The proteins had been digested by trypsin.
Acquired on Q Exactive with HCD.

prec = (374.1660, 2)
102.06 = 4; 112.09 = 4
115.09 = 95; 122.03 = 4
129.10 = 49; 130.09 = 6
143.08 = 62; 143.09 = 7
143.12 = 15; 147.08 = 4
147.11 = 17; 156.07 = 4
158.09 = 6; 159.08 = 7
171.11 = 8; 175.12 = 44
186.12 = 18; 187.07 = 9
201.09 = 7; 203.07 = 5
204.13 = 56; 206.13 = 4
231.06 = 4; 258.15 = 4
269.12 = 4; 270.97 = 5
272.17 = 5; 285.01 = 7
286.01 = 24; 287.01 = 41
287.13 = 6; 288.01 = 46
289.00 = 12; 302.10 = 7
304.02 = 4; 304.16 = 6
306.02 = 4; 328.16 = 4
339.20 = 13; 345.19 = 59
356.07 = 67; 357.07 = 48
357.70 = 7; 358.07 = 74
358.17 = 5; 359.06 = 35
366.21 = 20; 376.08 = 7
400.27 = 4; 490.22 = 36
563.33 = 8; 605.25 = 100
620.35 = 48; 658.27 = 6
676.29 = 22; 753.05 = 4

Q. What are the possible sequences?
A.
1. AADDAER: 0.98

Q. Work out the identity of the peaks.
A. [(102.06, "immonium E"), (112.09, "immonium R-NH3"), (115.09, "a_2"), (143.08, "b_2"), (158.09, "y_1-NH3"), (175.12, "y_1"), (287.13, "y_2-NH3"), (302.10, "ADD internal"), (304.16, "y_2"), (358.17, "y_3-NH3"), (490.22, "y_4"), (605.25, "y_5"), (658.27, "y_6-H2O"), (676.29, "y_6")]

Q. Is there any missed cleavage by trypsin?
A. There are none.

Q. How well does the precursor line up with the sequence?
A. The m/z should be 374.1670 in theory, so the error is -2.7 ppm.

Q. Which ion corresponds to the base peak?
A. For m/z 605.25, the assignment is y_5: the last 5 residues (DDAER), charge 1+.